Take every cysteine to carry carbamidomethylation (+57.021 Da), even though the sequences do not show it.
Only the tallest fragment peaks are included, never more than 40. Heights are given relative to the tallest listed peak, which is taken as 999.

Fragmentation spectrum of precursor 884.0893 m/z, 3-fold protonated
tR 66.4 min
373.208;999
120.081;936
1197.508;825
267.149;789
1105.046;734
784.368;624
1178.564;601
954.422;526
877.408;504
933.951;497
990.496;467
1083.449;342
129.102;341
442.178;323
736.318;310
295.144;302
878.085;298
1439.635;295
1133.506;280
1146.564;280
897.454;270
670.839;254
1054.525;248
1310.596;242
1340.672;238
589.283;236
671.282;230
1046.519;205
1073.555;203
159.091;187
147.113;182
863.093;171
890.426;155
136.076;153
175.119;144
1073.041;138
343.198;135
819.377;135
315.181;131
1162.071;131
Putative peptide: FFM[Oxidation]TQIIWKEINEAFM[Oxidation]TDPEK, 0.99
Modifications: oxidation on M3 and oxidation on M16; Molecular formula: C122H180N26O36S2; Explained intensity: 89%; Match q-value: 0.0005; Source protein: Zinc finger protein sdc-3 (sdc-3, P34706); Protein positions: 1813-1833; Observed mass: 2649.246 Da; Order taken from the database: W8-K9, N12-E13, A14-F15, T17-D18, P19-E20
Peak annotations: y1 = 147.113, y3 = 373.208, y5 = 589.283, y6 = 736.318, y8 = 954.422, y10 = 1197.508, y11 = 1310.596, y12 = 1439.635, y14++ = 877.408, y15++ = 933.951, y16++ = 990.496, y17++ = 1054.525, y18++ = 1105.046, y19++ = 1178.564, b2 = 295.144, b3 = 442.178, b5 = 671.282, b6 = 784.368, b7 = 897.454, b10 = 1340.672, b10++ = 670.839, y1-H2O = 129.102, y8-CH4SO = 890.426, y10-CH4SO = 1133.506, y18-CH4SO++ = 1073.041, y19-CH4SO++ = 1146.564, a2 = 267.149, precursor-H2O+++ = 878.085, internal WK = 315.181, internal TQI = 343.198, Imm-F = 120.081, Imm-W = 159.091

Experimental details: The sample was obtained from Caenorhabditis elegans. Sample conditions: treatment: BS3 cross-linking; dose: 0.5 mM BS3; extract: in-gel trypsin digest of cross-linked bands. Digestion was done with trypsin. Acquisition instrument: Orbitrap Ascend.